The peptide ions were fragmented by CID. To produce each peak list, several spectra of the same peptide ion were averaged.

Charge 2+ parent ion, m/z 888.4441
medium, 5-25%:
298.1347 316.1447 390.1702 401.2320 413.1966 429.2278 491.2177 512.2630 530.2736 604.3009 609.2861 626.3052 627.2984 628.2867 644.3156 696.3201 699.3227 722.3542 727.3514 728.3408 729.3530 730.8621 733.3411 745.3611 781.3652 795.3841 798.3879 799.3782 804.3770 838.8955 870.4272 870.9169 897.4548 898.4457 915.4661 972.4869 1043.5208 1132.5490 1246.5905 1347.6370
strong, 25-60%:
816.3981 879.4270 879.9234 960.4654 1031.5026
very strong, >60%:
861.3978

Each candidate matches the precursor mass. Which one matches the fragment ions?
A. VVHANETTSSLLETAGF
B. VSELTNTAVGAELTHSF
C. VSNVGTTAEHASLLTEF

Which one? B, VSELTNTAVGAELTHSF. The counts of b and y ions that match are 1 for A, 23 for B and 2 for C.

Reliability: 99%
Assignments: 298.1347: b3-H2O, 316.1447: b3, 390.1702: y3, 401.2320: a4, 429.2278: b4, 491.2177: y4, 512.2630: b5-H2O, 530.2736: b5, 604.3009: y5, 626.3052: b6-H2O, 627.2984: b6-H2O isotope, 644.3156: b6, 722.3542: y14-NH3^2+, 727.3514: b7-H2O, 728.3408: b7-NH3, 729.3530: b7-NH3 isotope, 730.8621: y14^2+, 733.3411: y6, 745.3611: b7, 795.3841: y15^2+, 798.3879: b8-H2O, 799.3782: b8-NH3, 804.3770: y7, 816.3981: b8, 838.8955: y16^2+, 861.3978: y8, 879.4270: p-H2O^2+, 879.9234: p-NH3^2+, 897.4548: b9-H2O, 898.4457: b9-NH3, 915.4661: b9, 960.4654: y9, 972.4869: b10, 1031.5026: y10, 1043.5208: b11, 1132.5490: y11, 1246.5905: y12, 1347.6370: y13